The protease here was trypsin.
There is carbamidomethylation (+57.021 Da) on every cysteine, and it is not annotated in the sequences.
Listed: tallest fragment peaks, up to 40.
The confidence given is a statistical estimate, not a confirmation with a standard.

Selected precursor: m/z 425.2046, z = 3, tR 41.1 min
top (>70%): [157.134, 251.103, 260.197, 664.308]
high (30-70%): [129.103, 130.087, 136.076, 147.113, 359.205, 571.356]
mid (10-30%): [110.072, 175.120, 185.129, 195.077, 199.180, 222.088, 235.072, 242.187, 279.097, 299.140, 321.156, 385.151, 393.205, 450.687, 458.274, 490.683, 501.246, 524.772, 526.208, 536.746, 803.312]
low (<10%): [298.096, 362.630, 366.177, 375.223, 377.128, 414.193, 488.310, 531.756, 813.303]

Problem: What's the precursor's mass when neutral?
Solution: Take the m/z, subtract 1.00728, multiply what remains by 3, and you get 1272.592 Da.

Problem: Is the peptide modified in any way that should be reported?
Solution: No, there is none to report.

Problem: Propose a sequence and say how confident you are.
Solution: NPGGYCHIDLK [very high]

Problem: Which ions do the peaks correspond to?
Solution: 260.197 is y2, 136.076 is immonium Y, 129.103 is y1-H2O, 147.113 is y1, 130.087 is y1-NH3, 110.072 is immonium H, 393.205 is y6^2, 526.208 is CHID internal, 242.187 is y2-H2O, 195.077 is b2-NH3, 375.223 is y3, 488.310 is y4, 531.756 is y9^2, 366.177 is HID internal

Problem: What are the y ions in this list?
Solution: y1, y2, y3, y4, y6 and y9.

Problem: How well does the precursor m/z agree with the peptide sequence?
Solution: The computed m/z is 425.2046; the error is therefore -0.1 ppm.